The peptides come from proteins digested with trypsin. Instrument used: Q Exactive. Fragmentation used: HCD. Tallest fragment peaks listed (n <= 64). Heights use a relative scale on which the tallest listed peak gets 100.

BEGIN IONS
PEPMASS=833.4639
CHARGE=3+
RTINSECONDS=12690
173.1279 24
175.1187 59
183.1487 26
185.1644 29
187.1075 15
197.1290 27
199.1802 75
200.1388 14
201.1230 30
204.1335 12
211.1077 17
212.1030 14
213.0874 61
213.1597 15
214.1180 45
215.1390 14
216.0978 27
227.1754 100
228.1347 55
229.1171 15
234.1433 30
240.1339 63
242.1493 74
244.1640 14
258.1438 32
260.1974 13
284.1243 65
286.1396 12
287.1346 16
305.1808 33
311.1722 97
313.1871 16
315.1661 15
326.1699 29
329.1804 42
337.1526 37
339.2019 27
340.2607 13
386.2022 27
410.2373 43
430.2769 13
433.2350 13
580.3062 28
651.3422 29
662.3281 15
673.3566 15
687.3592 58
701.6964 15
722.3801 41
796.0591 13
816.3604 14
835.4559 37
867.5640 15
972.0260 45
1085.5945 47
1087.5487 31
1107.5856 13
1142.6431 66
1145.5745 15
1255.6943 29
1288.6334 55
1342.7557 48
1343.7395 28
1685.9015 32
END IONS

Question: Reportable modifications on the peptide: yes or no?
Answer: No, none to report.

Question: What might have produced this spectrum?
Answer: AVASVQSAVTELSLGHLLAAFQASK (prob. 90%)

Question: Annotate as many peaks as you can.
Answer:
ion	m/z
b(4)-18	311.1722
b(3)	242.1493
y(11)	1142.6431
int VAS-18	240.1339
y(13)	1342.7557
y(10)	1085.5945
y(19)(2+)	972.0260
b(5)-18	410.2373
b(4)	329.1804
y(7)	722.3801
y(8)	835.4559
y(3)	305.1808
int VAS	258.1438
y(16)	1685.9015
y(2)	234.1433
y(6)	651.3422
y(6)(2+)	326.1699
y(12)	1255.6943
y(5)	580.3062
int ASVQ	386.2022
int QSA	287.1346
int SVQ	315.1661
y(4)	433.2350

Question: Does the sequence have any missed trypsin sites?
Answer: No missed sites.

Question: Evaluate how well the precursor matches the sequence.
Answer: The calculated m/z comes out at 833.4586, for an error of +6.3 ppm.

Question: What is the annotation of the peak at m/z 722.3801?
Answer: m/z 722.3801 represents y(7), namely the last 7 residues (AAFQASK), charge 1+.